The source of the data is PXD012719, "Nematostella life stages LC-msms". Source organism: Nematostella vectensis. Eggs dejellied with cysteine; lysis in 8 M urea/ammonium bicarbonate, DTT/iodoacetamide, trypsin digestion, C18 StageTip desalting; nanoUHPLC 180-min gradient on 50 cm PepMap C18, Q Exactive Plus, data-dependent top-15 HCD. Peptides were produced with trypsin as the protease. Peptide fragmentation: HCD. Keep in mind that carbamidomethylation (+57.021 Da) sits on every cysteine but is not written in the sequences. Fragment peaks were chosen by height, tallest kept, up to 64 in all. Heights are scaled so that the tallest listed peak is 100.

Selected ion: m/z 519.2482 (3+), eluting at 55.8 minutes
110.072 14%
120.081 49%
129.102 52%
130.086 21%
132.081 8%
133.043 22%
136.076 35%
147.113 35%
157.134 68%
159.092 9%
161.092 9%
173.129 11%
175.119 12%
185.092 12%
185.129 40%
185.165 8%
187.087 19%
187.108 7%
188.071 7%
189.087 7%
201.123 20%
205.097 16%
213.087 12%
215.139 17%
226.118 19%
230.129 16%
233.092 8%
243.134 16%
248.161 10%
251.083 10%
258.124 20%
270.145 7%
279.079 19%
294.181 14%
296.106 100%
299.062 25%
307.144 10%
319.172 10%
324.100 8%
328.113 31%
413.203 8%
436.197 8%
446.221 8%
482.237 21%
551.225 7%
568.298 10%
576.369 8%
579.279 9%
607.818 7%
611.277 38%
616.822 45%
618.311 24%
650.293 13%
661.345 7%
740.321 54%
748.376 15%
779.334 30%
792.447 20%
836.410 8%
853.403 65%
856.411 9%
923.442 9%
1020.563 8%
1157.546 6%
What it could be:
- CYPDDITDKSTLK - 0.99
Modifications: only the fixed ones
Theoretical neutral mass: 1554.7236 Da
Precursor error: -0.5 ppm
Matched intensity: 32%
Bonds covered: 6 of 12
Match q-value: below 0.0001
Measured neutral mass: 1554.723 Da
Stretches of unproven order: C1-Y2, D5-I6, T7-D8, K9-L12
Fragment matches: y1-H2O = 129.102, y1-NH3 = 130.086, a1 = 133.043, Imm-Y = 136.076, y1 = 147.113, a2 = 296.106, b2 = 324.100, internal PDD = 328.113, y10++ = 568.298, y5 = 576.369, y11-H2O++ = 607.818, y11++ = 616.822, y7 = 792.447, y9 = 1020.563